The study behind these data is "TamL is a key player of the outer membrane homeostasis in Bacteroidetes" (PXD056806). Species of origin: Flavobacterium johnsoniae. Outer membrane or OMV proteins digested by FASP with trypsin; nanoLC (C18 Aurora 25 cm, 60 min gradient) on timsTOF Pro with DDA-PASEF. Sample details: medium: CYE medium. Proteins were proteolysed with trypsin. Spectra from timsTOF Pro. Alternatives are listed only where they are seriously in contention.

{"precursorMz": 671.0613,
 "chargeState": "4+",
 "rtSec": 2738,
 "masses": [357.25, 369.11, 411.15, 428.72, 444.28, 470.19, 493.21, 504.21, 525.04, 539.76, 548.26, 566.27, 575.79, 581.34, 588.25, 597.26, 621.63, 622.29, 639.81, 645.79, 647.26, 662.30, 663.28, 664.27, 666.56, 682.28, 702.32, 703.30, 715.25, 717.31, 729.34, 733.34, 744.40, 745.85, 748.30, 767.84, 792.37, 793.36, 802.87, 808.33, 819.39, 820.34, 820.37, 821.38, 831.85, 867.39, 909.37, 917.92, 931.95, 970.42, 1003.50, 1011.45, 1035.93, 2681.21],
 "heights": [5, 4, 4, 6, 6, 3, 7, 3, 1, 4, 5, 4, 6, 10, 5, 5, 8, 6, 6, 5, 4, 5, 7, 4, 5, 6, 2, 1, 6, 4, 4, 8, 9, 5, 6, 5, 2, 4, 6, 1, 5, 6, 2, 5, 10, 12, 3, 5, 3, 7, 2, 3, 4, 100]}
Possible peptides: {"RDEFNASKEDPNEEFEYHSPLK": "99%"}
Modifications: none; Monoisotopic mass: 2680.2041 Da; Precursor mass error: +4.5 ppm; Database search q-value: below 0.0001; Protein match: Chromosome segregation protein (SAMN05444388_105335, A0A1M5PDV7); Location: 134-155; Taxon: Flavobacterium johnsoniae; Residues whose order the peaks leave open: R1-F4, D10-N12, E13-E16, P20-K22
Assigned peaks: {"y_3": 357.25, "y_7-17^2": 428.72, "y_4": 444.28, "int PNEE": 470.19, "b_4": 548.26, "y_9-18^2": 566.27, "y_5": 581.34, "b_10-17^2": 588.25, "y_10^2": 639.81, "b_5": 662.30, "precursor-18^4": 666.56, "b_12^2": 702.32, "b_6": 733.34, "y_6": 744.40, "a_7": 792.37, "y_13^2": 802.87, "b_7": 820.37, "y_14^2": 867.39, "y_8-17": 1003.50}